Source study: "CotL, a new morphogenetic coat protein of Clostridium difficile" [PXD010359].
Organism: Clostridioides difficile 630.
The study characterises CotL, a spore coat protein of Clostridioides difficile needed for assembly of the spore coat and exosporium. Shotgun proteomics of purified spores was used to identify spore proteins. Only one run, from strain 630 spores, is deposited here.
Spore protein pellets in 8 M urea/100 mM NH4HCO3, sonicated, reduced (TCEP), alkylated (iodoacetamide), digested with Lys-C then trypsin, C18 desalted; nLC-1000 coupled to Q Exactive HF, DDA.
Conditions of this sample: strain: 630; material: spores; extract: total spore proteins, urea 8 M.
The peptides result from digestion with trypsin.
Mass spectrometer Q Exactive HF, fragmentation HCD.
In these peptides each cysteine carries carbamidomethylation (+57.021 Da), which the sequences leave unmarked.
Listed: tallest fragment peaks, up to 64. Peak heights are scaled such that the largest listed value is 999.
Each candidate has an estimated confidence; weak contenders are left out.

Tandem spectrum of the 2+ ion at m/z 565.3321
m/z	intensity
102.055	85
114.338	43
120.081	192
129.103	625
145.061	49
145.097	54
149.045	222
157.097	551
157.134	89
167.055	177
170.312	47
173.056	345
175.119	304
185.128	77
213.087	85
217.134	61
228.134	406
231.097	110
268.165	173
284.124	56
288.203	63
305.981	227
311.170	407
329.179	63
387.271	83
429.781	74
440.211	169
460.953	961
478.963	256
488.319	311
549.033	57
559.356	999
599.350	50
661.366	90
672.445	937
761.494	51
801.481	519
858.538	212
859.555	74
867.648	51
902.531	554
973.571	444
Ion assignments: 175.119 is y1 +R; 288.203 is y2 +L; 387.271 is y3 +V; 488.319 is y4 +T; 559.356 is y5 +A; 672.445 is y6 +I; 801.481 is y7 +E; 902.531 is y8 +T; 973.571 is y9 +A; 157.097 is b1 +[+43.0058]-L; 228.134 is b2 +A; 329.179 is b3 +T; 311.170 is b3-H2O; 440.211 is b4-H2O; 129.103 is a1; 157.134 is internal IA-CO; 185.128 is internal IA; 213.087 is internal TE-H2O; 231.097 is internal TE; 102.055 is imm(E)
First choice: [+43.0058]-LATEIATVLR
Posterior probability: 0.90
Monoisotopic mass: 1128.6503 Da
Error: -0.6 ppm
Share of listed intensity explained: 66%
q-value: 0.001
Protein's organism: Clostridioides difficile
Order not shown by the fragments: none